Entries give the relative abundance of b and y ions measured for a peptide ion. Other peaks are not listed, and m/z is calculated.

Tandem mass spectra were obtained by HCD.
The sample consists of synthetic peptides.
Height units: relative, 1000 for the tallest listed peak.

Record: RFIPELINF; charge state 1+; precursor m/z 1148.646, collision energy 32
mass: 304.177; i: 197; annotation: b2
mass: 417.261; i: 448; annotation: b3
mass: 643.356; i: 1000; annotation: b5
mass: 732.393; i: 570; annotation: y6
mass: 756.440; i: 230; annotation: b6
mass: 845.477; i: 154; annotation: y7
mass: 869.524; i: 275; annotation: b7
mass: 983.567; i: 639; annotation: b8

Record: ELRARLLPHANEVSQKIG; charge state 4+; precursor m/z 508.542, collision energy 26
mass: 189.123; i: 224; annotation: y2
mass: 266.658; i: 25; annotation: y5++
mass: 316.192; i: 18; annotation: y6++
mass: 317.218; i: 91; annotation: y3
mass: 362.889; i: 216; annotation: b9+++
mass: 386.568; i: 160; annotation: b10+++
mass: 424.583; i: 335; annotation: b11+++
mass: 426.774; i: 19; annotation: b7++
mass: 437.735; i: 26; annotation: y8++
mass: 445.277; i: 32; annotation: y4
mass: 467.597; i: 1000; annotation: b12+++
mass: 473.254; i: 40; annotation: y9++
mass: 475.301; i: 85; annotation: b8++
mass: 500.620; i: 319; annotation: b13+++
mass: 529.630; i: 236; annotation: b14+++
mass: 532.309; i: 462; annotation: y5
mass: 543.830; i: 549; annotation: b9++
mass: 572.316; i: 123; annotation: b15+++
mass: 579.349; i: 142; annotation: b10++
mass: 615.015; i: 129; annotation: b16+++
mass: 631.377; i: 144; annotation: y6
mass: 636.370; i: 74; annotation: b11++
mass: 700.891; i: 374; annotation: b12++
mass: 750.426; i: 174; annotation: b13++
mass: 760.420; i: 70; annotation: y7
mass: 793.942; i: 132; annotation: b14++
mass: 857.971; i: 285; annotation: b15++
mass: 874.463; i: 49; annotation: y8

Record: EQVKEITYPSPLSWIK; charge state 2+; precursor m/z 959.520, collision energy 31
mass: 147.113; i: 55; annotation: y1
mass: 258.108; i: 626; annotation: b2
mass: 260.197; i: 183; annotation: y2
mass: 357.177; i: 210; annotation: b3
mass: 446.276; i: 102; annotation: y3
mass: 485.272; i: 61; annotation: b4
mass: 533.308; i: 251; annotation: y4
mass: 614.314; i: 362; annotation: b5
mass: 727.398; i: 227; annotation: b6
mass: 743.445; i: 292; annotation: y6
mass: 781.435; i: 246; annotation: y13++
mass: 830.969; i: 61; annotation: y14++
mass: 927.530; i: 1000; annotation: y8
mass: 991.509; i: 204; annotation: b8
mass: 1090.593; i: 410; annotation: y9
mass: 1191.641; i: 560; annotation: y10
mass: 1304.725; i: 285; annotation: y11
mass: 1433.767; i: 169; annotation: y12

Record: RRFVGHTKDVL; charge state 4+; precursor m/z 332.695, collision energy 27
mass: 132.102; i: 543; annotation: y1
mass: 157.108; i: 51; annotation: b2++
mass: 251.814; i: 94; annotation: b6+++
mass: 308.688; i: 179; annotation: b5++
mass: 328.195; i: 249; annotation: b8+++
mass: 366.537; i: 1000; annotation: b9+++
mass: 377.217; i: 392; annotation: b6++
mass: 385.214; i: 65; annotation: y7++
mass: 399.560; i: 397; annotation: b10+++
mass: 427.741; i: 117; annotation: b7++
mass: 491.788; i: 407; annotation: b8++
mass: 549.302; i: 924; annotation: b9++
mass: 575.340; i: 59; annotation: y5
mass: 753.427; i: 32; annotation: b6

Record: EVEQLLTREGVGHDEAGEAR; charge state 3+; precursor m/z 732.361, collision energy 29
mass: 175.119; i: 109; annotation: y1
mass: 229.118; i: 289; annotation: b2
mass: 246.156; i: 544; annotation: y2
mass: 358.161; i: 123; annotation: b3
mass: 442.696; i: 404; annotation: y8++
mass: 471.207; i: 359; annotation: y9++
mass: 486.219; i: 211; annotation: b4
mass: 503.257; i: 153; annotation: y5
mass: 549.252; i: 153; annotation: y11++
mass: 632.300; i: 283; annotation: y6
mass: 691.824; i: 195; annotation: y13++
mass: 742.348; i: 376; annotation: y14++
mass: 747.327; i: 588; annotation: y7
mass: 798.890; i: 1000; annotation: y15++
mass: 855.432; i: 862; annotation: y16++
mass: 882.432; i: 126; annotation: b16++
mass: 910.942; i: 109; annotation: b17++
mass: 919.461; i: 636; annotation: y17++
mass: 941.407; i: 373; annotation: y9
mass: 975.464; i: 488; annotation: b18++
mass: 983.982; i: 897; annotation: y18++
mass: 1098.579; i: 129; annotation: b9
mass: 1254.669; i: 111; annotation: b11
mass: 1311.690; i: 167; annotation: b12

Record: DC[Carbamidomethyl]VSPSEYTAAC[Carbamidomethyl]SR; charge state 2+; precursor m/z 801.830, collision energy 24
mass: 175.119; i: 10; annotation: y1
mass: 262.151; i: 33; annotation: y2
mass: 276.065; i: 451; annotation: b2
mass: 375.133; i: 303; annotation: b3
mass: 422.182; i: 68; annotation: y3
mass: 462.165; i: 371; annotation: b4
mass: 493.219; i: 76; annotation: y4
mass: 559.218; i: 13; annotation: b5
mass: 564.256; i: 72; annotation: y5
mass: 571.251; i: 277; annotation: y10++
mass: 614.767; i: 196; annotation: y11++
mass: 646.250; i: 9; annotation: b6
mass: 664.301; i: 32; annotation: y12++
mass: 665.304; i: 119; annotation: y6
mass: 744.316; i: 9; annotation: y13++
mass: 775.293; i: 36; annotation: b7
mass: 828.367; i: 137; annotation: y7
mass: 938.356; i: 22; annotation: b8
mass: 957.409; i: 44; annotation: y8
mass: 1039.404; i: 14; annotation: b9
mass: 1044.442; i: 60; annotation: y9
mass: 1110.441; i: 13; annotation: b10
mass: 1141.494; i: 1000; annotation: y10
mass: 1181.478; i: 17; annotation: b11
mass: 1228.526; i: 619; annotation: y11
mass: 1327.595; i: 126; annotation: y12
mass: 1341.509; i: 6; annotation: b12

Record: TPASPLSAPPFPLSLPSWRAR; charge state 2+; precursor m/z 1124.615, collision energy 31
mass: 175.119; i: 326; annotation: y1
mass: 270.145; i: 84; annotation: b3
mass: 357.177; i: 176; annotation: b4
mass: 567.314; i: 49; annotation: b6
mass: 725.383; i: 349; annotation: b8
mass: 762.428; i: 1000; annotation: y13++
mass: 772.421; i: 102; annotation: y6
mass: 797.946; i: 179; annotation: y14++
mass: 946.531; i: 549; annotation: y17++
mass: 990.047; i: 317; annotation: y18++
mass: 1025.565; i: 543; annotation: y19++
mass: 1074.092; i: 109; annotation: y20++
mass: 1182.674; i: 82; annotation: y10
mass: 1523.848; i: 440; annotation: y13

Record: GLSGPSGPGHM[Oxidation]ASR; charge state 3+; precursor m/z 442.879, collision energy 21
mass: 171.113; i: 151; annotation: b2
mass: 175.119; i: 3; annotation: y1
mass: 240.615; i: 1; annotation: y4++
mass: 258.145; i: 33; annotation: b3
mass: 262.151; i: 3; annotation: y2
mass: 309.145; i: 3; annotation: y5++
mass: 315.166; i: 12; annotation: b4
mass: 333.188; i: 6; annotation: y3
mass: 337.656; i: 1; annotation: y6++
mass: 386.182; i: 102; annotation: y7++
mass: 414.693; i: 44; annotation: y8++
mass: 424.206; i: 8; annotation: b10++
mass: 458.209; i: 32; annotation: y9++
mass: 480.223; i: 9; annotation: y4
mass: 497.724; i: 9; annotation: b11++
mass: 499.251; i: 2; annotation: b6
mass: 506.735; i: 260; annotation: y10++
mass: 533.243; i: 3; annotation: b12++
mass: 535.246; i: 239; annotation: y11++
mass: 556.273; i: 1; annotation: b7
mass: 578.762; i: 1000; annotation: y12++
mass: 617.282; i: 4; annotation: y5
mass: 674.304; i: 2; annotation: y6
mass: 771.357; i: 18; annotation: y7
mass: 828.378; i: 9; annotation: y8
mass: 915.410; i: 4; annotation: y9

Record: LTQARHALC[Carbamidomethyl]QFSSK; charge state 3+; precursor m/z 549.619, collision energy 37
mass: 147.113; i: 496; annotation: y1
mass: 215.139; i: 231; annotation: b2
mass: 234.145; i: 490; annotation: y2
mass: 321.177; i: 491; annotation: y3
mass: 354.201; i: 254; annotation: b6++
mass: 389.720; i: 274; annotation: b7++
mass: 446.262; i: 79; annotation: b8++
mass: 468.245; i: 480; annotation: y4
mass: 526.277; i: 165; annotation: b9++
mass: 570.336; i: 186; annotation: b5
mass: 590.306; i: 325; annotation: b10++
mass: 596.304; i: 206; annotation: y5
mass: 617.311; i: 61; annotation: y10++
mass: 652.830; i: 356; annotation: y11++
mass: 707.395; i: 137; annotation: b6
mass: 716.859; i: 571; annotation: y12++
mass: 756.334; i: 528; annotation: y6
mass: 767.383; i: 1000; annotation: y13++
mass: 778.432; i: 370; annotation: b7
mass: 869.419; i: 259; annotation: y7
mass: 891.516; i: 94; annotation: b8
mass: 940.456; i: 75; annotation: y8
mass: 1077.515; i: 90; annotation: y9

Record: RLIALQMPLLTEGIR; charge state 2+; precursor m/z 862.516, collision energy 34
mass: 175.119; i: 846; annotation: y1
mass: 345.224; i: 1000; annotation: y3
mass: 383.277; i: 58; annotation: b3
mass: 462.278; i: 68; annotation: b8++
mass: 474.267; i: 54; annotation: y4
mass: 575.362; i: 63; annotation: b10++
mass: 695.456; i: 182; annotation: b6
mass: 826.497; i: 396; annotation: b7
mass: 898.536; i: 458; annotation: y8
mass: 1029.576; i: 275; annotation: y9
mass: 1036.634; i: 112; annotation: b9
mass: 1149.718; i: 168; annotation: b10
mass: 1157.635; i: 267; annotation: y10
mass: 1270.719; i: 196; annotation: y11
mass: 1341.756; i: 187; annotation: y12
mass: 1379.808; i: 341; annotation: b12
mass: 1436.829; i: 90; annotation: b13
mass: 1454.840; i: 114; annotation: y13
mass: 1549.913; i: 113; annotation: b14
mass: 1567.924; i: 182; annotation: y14

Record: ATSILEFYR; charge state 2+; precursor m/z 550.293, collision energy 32
mass: 173.092; i: 235; annotation: b2
mass: 175.119; i: 100; annotation: y1
mass: 260.124; i: 42; annotation: b3
mass: 338.182; i: 74; annotation: y2
mass: 364.192; i: 45; annotation: y5++
mass: 373.208; i: 39; annotation: b4
mass: 420.734; i: 8; annotation: y6++
mass: 464.250; i: 2; annotation: y7++
mass: 485.251; i: 281; annotation: y3
mass: 514.774; i: 3; annotation: y8++
mass: 614.293; i: 565; annotation: y4
mass: 727.377; i: 1000; annotation: y5
mass: 840.461; i: 199; annotation: y6
mass: 927.493; i: 583; annotation: y7
mass: 1028.541; i: 18; annotation: y8